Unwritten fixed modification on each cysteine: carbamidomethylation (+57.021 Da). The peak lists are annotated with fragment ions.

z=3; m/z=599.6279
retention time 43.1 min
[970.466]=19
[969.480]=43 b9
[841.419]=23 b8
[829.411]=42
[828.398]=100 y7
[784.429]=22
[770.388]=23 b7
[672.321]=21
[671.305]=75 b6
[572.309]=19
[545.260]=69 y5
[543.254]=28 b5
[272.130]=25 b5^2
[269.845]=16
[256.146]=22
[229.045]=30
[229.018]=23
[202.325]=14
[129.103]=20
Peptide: RGEEAQVAQPWPEGSR (90%)
Chemical formula: C76H117N25O26
Calculated mass: 1795.8602 Da
Precursor error: +1.0 ppm
Bonds covered: 6 of 15
Species: Homo sapiens
Residues whose order the peaks leave open: R1-A5, P10-W11, P12-R16

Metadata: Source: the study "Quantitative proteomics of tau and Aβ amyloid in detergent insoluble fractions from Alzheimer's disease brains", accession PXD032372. Biological source: Homo sapiens. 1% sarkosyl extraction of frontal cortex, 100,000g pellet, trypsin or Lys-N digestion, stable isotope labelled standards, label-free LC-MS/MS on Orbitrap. Sample details: material: frontal cortex; clinical group: Alzheimer's disease. Proteolytic enzyme: trypsin. Instrument = Orbitrap Eclipse; fragmentation = HCD.